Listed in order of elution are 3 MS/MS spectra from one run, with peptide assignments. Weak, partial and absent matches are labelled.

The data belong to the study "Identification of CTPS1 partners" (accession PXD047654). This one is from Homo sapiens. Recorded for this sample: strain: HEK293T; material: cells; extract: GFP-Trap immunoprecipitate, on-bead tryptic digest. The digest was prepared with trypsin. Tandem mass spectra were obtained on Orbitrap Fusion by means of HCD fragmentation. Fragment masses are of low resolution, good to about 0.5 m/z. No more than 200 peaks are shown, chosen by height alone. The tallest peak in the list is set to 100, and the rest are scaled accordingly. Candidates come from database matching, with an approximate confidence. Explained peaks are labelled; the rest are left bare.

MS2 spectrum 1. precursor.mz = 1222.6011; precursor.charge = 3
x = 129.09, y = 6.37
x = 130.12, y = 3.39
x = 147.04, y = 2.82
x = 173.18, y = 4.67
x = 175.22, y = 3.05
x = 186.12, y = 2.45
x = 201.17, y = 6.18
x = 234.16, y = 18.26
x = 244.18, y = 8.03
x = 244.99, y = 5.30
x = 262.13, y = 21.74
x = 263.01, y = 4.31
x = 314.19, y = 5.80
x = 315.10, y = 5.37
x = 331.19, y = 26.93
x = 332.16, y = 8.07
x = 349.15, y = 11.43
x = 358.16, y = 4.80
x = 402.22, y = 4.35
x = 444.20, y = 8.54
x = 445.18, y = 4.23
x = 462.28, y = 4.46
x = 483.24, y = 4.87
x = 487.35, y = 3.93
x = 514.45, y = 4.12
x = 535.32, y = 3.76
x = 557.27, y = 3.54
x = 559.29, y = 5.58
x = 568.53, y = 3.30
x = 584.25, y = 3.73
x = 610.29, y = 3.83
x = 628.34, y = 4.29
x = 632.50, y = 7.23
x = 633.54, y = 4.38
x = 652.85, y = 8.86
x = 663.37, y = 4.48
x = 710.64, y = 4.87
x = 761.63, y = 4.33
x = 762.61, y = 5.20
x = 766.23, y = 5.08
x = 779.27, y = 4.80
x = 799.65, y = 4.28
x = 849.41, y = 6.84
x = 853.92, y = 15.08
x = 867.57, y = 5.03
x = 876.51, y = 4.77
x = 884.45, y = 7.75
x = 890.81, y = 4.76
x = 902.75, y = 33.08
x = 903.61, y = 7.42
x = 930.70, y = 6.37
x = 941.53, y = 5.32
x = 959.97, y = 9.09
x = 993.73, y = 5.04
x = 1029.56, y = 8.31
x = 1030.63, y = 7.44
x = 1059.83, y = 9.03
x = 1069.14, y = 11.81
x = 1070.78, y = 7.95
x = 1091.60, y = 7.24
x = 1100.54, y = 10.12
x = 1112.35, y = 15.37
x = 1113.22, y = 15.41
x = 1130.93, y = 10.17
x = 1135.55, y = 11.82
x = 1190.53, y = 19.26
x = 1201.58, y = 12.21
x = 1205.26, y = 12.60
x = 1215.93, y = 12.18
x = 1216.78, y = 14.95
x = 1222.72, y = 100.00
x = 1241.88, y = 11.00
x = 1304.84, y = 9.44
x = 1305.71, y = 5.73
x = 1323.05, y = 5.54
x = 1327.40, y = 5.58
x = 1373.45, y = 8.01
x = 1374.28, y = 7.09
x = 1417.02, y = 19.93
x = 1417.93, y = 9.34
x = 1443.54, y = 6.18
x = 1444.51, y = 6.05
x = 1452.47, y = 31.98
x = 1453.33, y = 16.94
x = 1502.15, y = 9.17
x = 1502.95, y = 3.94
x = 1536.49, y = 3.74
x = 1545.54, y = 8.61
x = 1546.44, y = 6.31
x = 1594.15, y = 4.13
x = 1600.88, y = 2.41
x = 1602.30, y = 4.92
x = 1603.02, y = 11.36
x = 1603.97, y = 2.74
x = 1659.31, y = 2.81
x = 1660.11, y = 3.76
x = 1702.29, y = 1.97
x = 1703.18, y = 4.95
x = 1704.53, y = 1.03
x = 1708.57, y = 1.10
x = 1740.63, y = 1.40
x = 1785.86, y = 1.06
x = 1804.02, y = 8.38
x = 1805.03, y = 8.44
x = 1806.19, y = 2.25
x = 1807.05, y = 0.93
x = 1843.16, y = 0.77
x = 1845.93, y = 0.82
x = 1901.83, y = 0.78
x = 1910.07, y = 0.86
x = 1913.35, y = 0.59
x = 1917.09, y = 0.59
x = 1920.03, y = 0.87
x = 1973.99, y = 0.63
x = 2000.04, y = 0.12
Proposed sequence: no reliable match

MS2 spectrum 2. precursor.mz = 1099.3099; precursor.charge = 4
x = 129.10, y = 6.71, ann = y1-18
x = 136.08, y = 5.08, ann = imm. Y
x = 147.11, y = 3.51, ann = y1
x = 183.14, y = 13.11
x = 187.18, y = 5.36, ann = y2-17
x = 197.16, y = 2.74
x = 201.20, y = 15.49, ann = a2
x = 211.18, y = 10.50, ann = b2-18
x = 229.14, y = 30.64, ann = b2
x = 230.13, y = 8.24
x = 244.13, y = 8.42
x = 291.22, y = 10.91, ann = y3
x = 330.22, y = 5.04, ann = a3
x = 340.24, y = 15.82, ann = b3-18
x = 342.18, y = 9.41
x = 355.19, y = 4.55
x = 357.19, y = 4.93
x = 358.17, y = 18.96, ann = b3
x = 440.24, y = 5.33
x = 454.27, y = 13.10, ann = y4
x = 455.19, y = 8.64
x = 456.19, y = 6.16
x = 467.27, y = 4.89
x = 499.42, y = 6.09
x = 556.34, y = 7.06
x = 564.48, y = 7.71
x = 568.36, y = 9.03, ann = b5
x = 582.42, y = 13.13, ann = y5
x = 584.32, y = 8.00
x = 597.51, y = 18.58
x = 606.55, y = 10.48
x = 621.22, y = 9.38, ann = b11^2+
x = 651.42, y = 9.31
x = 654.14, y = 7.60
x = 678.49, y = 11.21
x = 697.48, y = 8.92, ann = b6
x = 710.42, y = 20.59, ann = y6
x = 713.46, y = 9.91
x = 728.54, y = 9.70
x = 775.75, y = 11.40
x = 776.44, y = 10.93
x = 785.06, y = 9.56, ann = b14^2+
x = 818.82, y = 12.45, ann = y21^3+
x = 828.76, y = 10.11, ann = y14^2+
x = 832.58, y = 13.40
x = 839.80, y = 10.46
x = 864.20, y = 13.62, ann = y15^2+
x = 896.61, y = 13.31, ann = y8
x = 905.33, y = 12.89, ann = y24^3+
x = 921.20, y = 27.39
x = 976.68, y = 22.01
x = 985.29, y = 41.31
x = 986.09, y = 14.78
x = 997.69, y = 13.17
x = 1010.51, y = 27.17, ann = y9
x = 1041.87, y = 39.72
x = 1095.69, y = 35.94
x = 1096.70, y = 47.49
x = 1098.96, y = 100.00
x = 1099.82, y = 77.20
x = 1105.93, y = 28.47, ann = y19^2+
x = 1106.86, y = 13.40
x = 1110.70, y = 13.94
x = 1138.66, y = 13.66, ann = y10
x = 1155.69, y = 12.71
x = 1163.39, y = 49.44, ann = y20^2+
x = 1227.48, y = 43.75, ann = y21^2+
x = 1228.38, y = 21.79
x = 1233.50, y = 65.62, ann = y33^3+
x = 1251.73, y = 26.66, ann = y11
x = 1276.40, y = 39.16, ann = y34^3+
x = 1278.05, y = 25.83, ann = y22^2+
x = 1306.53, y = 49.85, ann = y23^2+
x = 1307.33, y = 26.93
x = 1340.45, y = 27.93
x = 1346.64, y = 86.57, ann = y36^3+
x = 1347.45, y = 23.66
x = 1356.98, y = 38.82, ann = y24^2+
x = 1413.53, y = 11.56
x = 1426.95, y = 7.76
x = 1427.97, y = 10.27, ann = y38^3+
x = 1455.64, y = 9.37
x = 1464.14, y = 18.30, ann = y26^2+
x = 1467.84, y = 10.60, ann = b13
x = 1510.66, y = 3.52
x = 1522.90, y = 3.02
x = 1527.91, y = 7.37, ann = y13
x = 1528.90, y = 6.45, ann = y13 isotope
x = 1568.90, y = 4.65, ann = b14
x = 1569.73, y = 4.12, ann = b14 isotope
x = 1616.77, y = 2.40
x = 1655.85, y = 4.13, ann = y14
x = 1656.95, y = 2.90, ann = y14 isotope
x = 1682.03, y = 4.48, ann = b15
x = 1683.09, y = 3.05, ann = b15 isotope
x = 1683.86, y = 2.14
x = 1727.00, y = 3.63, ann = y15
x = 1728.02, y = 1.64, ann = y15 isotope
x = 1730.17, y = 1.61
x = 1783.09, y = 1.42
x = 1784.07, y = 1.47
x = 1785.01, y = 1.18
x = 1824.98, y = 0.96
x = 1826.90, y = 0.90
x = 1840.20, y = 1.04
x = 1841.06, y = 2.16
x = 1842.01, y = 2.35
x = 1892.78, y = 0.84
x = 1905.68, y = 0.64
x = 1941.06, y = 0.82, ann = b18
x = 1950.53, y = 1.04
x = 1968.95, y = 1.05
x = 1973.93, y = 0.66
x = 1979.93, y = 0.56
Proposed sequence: IDEPLEGSEDRIITITGTQDQIQN[Deamidated]AQYLLQNSVKQYSGK
Probability correct: 0.45
Competing matches: IDEPLEGSEDRIITITGTQDQIQNAQYLLQNSVKQYSGK isolated at M+1 [0.25]; IDEPLEGSEDRIITITGTQDQIQ[Deamidated]NAQYLLQNSVKQYSGK [0.10]

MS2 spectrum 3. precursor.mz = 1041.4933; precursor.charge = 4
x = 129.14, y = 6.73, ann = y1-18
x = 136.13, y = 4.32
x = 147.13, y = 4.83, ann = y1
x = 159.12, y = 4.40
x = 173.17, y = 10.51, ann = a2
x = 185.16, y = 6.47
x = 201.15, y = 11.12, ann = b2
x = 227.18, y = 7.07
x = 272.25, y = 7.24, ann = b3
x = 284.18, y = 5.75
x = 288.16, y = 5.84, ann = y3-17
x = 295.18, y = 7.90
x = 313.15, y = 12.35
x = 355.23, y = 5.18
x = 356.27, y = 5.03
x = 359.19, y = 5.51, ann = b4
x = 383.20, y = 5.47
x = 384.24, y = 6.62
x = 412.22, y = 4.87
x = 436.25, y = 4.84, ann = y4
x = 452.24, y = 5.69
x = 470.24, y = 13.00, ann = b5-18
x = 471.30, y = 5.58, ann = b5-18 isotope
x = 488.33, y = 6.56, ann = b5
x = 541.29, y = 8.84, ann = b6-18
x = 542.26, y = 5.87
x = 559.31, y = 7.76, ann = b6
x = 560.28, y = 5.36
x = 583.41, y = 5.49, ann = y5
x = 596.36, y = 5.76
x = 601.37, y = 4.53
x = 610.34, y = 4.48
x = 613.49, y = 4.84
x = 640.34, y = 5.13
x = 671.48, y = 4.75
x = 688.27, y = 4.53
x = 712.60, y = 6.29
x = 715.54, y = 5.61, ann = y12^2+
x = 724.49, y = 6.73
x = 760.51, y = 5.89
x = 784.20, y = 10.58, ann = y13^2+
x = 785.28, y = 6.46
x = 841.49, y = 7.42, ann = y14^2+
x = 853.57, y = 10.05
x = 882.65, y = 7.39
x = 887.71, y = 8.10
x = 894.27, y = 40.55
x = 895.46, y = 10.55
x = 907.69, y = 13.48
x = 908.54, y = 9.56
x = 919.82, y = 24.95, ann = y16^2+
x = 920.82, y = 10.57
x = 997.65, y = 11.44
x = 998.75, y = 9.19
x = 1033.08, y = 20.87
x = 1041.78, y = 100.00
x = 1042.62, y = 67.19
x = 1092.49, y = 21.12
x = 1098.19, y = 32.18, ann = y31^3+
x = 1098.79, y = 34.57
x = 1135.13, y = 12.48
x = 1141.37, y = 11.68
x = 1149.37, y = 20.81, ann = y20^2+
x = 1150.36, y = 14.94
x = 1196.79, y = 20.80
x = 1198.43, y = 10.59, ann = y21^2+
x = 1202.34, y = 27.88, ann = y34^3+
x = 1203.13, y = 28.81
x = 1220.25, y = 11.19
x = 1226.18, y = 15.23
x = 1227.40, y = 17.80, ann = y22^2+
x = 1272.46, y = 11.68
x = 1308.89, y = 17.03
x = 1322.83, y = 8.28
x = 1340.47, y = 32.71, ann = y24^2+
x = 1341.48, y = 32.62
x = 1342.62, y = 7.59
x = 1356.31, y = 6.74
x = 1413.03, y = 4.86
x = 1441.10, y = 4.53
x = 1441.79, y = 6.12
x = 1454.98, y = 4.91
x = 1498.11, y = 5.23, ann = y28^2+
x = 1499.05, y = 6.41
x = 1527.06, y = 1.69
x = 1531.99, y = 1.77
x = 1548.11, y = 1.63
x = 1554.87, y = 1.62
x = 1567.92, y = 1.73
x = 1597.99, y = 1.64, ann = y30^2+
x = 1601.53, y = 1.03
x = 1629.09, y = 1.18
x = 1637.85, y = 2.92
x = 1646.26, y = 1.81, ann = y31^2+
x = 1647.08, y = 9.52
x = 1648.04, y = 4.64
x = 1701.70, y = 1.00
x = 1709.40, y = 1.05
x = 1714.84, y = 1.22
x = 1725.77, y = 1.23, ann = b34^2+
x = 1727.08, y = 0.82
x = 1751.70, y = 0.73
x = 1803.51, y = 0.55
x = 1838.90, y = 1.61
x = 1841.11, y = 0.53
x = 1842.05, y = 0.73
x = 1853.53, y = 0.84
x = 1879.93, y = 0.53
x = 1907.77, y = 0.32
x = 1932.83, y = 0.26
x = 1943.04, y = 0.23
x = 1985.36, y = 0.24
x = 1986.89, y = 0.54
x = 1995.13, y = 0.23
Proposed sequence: SLASEAPSQPSLNGGSPEGVESQDGVDHFRAMIVEFMASK isolated at M+1
Probability correct: 0.95
Bond coverage: 20 of 39